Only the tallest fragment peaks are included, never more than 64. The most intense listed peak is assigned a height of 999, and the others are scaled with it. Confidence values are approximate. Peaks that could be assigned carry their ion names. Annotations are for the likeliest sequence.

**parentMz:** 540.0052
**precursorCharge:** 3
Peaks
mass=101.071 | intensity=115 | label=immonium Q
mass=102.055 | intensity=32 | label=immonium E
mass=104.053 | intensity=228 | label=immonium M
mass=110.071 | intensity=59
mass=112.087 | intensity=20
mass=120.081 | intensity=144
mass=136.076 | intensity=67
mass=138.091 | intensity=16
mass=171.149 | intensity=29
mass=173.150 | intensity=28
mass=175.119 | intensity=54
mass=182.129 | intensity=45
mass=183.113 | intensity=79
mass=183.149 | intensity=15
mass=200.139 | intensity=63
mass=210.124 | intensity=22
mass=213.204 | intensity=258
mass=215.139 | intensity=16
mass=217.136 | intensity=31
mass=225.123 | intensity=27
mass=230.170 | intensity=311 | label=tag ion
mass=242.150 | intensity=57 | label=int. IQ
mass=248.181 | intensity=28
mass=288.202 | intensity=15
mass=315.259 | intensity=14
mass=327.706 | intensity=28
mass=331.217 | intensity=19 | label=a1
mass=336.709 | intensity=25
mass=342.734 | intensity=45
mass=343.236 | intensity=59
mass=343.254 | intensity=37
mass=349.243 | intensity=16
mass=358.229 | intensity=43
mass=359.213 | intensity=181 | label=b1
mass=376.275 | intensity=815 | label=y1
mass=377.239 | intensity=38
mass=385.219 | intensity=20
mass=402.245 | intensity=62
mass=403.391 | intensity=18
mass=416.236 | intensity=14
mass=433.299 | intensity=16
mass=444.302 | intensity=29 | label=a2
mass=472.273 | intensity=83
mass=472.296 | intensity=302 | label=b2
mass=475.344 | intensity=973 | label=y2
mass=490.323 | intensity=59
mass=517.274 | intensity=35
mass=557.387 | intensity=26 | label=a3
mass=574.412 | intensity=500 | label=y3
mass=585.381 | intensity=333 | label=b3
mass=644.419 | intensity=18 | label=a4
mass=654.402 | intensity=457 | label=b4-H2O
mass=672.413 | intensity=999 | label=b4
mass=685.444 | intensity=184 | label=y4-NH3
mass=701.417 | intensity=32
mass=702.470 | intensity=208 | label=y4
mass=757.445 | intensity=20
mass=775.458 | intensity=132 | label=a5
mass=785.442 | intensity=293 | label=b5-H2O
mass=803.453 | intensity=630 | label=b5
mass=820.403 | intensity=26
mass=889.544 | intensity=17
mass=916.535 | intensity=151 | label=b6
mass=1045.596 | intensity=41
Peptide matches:
- (+229.16)-ELISMIQVVK(+229.16) [99%]
Chemical formula: C68[13C]8H134N14[15N]2O19S; Matched intensity: 80%; Backbone bonds with an ion: 9 of 9; Protein match: Receptor-type tyrosine-protein phosphatase C (PTPRC, P08575); Protein positions: 1136-1145; Neutral mass: 1616.994 Da; Order taken from the database: none

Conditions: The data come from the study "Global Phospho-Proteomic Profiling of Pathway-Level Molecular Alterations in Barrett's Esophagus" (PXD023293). Sample species: Homo sapiens. The peptides result from digestion with trypsin. Acquisition instrument: Q Exactive HF-X. Where isotope peaks gave a fragment's charge, it was converted to its singly charged m/z.